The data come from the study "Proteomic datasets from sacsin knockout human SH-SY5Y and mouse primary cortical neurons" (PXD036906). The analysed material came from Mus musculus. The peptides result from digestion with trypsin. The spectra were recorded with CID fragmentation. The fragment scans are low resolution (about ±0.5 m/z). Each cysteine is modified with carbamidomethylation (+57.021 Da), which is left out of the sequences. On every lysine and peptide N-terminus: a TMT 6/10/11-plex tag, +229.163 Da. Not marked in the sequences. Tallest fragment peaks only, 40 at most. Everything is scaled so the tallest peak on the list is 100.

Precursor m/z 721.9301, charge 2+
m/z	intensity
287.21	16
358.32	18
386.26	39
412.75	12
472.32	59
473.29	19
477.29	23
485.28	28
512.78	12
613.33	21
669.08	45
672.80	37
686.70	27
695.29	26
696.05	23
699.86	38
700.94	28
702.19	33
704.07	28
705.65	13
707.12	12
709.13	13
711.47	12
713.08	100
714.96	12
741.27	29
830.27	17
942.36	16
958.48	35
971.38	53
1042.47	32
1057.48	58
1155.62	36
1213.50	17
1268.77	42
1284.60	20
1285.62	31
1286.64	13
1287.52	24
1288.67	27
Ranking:
- GVVQQTEALLR [0.99]
Intensity explained: 54%
Backbone bonds with an ion: 9 of 10
Protein: E3 ubiquitin-protein ligase HECW1 (Hecw1, Q8K4P8)
Location: 1449-1459
Observed mass: 1441.846 Da
Annotation: b1 (287.21), a2 (358.32), b2 (386.26), y4 (472.32), y4 isotope (473.29), b3 (485.28), b4 (613.33), y6 (702.19), precursor-H2O++ (713.08), b5 (741.27), y8 (958.48), b7 (971.38), b8 (1042.47), y9 (1057.48), b9 (1155.62), b10 (1268.77)